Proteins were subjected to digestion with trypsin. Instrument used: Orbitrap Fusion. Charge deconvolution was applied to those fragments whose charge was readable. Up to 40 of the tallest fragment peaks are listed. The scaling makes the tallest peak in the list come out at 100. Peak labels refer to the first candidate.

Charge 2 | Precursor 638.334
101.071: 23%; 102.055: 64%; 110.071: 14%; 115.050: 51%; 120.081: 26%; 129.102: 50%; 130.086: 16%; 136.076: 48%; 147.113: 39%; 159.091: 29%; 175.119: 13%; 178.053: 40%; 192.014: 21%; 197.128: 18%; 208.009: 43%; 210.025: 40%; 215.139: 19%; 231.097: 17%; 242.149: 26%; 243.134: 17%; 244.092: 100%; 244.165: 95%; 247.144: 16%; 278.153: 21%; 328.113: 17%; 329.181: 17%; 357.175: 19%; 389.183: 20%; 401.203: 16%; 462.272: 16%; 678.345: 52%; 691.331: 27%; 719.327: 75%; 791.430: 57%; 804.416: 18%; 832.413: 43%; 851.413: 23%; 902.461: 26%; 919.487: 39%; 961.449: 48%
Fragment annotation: {"Q immonium": 101.071, "E immonium": 102.055, "b2": 115.050, "y1-H2O": 129.102, "y1-NH3": 130.086, "y1": 147.113, "b3": 244.092, "y2": 278.153, "a4": 329.181, "b4": 357.175, "int. ITDA": 401.203, "y4": 462.272, "y6": 678.345, "y7": 791.430, "y8-NH3": 902.461, "y8": 919.487}
Rank 1: GGEIQITDALMK
Probability: 99%
Competing matches: none found
Elemental formula: C54H94N14O19S | Share of listed intensity explained: 45% | Cleavages seen: 8 of 11 | Precursor neutral mass: 1274.653 Da | Residues the ladder does not order: T7-D8, A9-L10